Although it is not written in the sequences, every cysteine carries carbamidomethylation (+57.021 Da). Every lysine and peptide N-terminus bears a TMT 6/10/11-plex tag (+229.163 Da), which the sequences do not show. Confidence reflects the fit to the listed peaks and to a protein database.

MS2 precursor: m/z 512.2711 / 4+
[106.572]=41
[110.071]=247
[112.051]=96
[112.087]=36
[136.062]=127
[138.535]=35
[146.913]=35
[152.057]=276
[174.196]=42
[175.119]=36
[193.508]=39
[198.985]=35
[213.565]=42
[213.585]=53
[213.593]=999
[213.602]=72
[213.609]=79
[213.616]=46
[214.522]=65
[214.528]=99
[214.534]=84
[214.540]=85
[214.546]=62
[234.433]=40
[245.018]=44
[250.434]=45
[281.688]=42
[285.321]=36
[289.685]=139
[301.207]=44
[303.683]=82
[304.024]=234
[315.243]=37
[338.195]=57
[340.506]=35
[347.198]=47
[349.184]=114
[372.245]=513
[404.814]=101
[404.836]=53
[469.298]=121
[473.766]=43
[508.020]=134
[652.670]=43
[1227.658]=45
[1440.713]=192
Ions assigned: 175.119 -> y_1, 349.184 -> y_3, 1440.713 -> y_12, 301.207 -> b_1, 372.245 -> b_2, 469.298 -> b_3, 303.683 -> b_4++, 347.198 -> b_5++, 338.195 -> b_5-H2O++, 508.020 -> precursor-NH3++++, 110.071 -> immonium H, 112.087 -> immonium R-NH3
Ranked matches:
  AAPHSSSSSPSKDSSR (85%)
  other (15%)
Chemical formula: C78[13C]8H142N24[15N]2O31; Mass error: +0.5 ppm; Intensity explained: 33%; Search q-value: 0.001; Order taken from the database: S6-D13

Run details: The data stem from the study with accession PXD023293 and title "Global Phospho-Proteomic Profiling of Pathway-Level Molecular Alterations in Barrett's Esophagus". organism=Homo sapiens. Sample details: material: esophageal biopsy; multiplexed: Barrett's esophagus, paired adjacent normal and non-Barrett's control biopsies. enzyme=trypsin. The instrument in this experiment was Q Exactive HF-X. The peak lists were processed by MaxQuant, which moves fragments of known charge to their 1+ m/z.